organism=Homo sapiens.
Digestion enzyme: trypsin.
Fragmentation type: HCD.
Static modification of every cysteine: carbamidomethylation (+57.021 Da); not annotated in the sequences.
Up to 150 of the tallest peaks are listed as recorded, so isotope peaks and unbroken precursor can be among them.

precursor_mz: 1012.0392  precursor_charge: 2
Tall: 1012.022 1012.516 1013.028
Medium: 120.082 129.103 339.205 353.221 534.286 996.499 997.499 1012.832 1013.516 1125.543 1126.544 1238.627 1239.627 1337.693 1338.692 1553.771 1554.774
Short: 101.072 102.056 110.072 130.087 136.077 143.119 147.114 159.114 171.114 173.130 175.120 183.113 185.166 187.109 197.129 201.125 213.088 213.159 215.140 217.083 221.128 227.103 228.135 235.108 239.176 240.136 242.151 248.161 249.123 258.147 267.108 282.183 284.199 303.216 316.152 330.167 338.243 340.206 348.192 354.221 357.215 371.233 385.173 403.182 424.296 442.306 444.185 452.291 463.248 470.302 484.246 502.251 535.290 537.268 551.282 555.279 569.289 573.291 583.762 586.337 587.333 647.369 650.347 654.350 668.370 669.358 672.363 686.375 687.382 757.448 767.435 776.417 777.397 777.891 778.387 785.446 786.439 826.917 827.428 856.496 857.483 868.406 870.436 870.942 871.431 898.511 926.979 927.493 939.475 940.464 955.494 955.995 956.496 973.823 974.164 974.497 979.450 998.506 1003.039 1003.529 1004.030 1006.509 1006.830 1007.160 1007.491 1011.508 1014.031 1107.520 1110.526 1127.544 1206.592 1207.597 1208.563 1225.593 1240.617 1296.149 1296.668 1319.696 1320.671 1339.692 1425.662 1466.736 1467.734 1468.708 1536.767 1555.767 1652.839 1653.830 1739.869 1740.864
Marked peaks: 102.06 immonium E, 129.10 y1-H2O, 130.09 y1-NH3, 136.08 immonium Y, 143.12 a2, 147.11 y1, 159.11 SV-CO internal, 171.11 b2, 173.13 LS-CO internal, 183.11 LS-H2O internal, 185.17 VI-CO internal, 187.11 SV internal, 201.13 LS internal, 213.16 VI internal, 217.08 SE internal, 240.14 GLS-H2O internal, 258.15 GLS internal, 284.20 b3, 303.22 y2, 316.15 VSE internal, 353.22 b4-H2O, 354.22 b4-H2O 13C, 357.22 GLSV internal, 371.23 b4, 403.18 SVSE internal, 442.31 a5, 452.29 b5-H2O, 463.25 y3, 470.30 b5, 534.29 y4, 535.29 y4 13C, 647.37 y5, 668.37 b7-H2O, 669.36 y11(2+), 686.38 b7, 687.38 b7 13C, 757.45 a8, 767.44 b8-H2O, 776.42 y6, 777.40 y13(2+), 785.45 b8, 826.92 y14(2+), 870.44 y15(2+), 870.94 y15(2+) 13C, 926.98 y16(2+), 939.48 y7, 955.49 y17(2+), 956.00 y17(2+) 13C, 956.50 y17(2+) 13C2, 996.50 y8, 997.50 y8 13C, 998.51 y8 13C2, 1003.04 p-H2O(2+), 1107.52 y9-H2O, 1125.54 y9, 1126.54 y9 13C, 1127.54 y9 13C2, 1238.63 y10, 1239.63 y10 13C, 1319.70 y11-H2O, 1320.67 y11-NH3, 1337.69 y11, 1338.69 y11 13C, 1339.69 y11 13C2, 1466.74 y12, 1467.73 y12 13C, 1553.77 y13, 1554.77 y13 13C, 1555.77 y13 13C2, 1652.84 y14, 1653.83 y14 13C, 1739.87 y15, 1740.86 y15 13C
First choice: IGLSVSEVIEGYEIACRK - secure
Mods: only the fixed ones
Monoisotopic mass: 2022.0456 Da
Explained intensity: 48%
Backbone bonds with an ion: 17 of 17
Protein match: T-complex protein 1 subunit theta (CCT8, P50990)
Residues: 121-138
Neutral mass: 2022.064 Da
Order taken from the database: none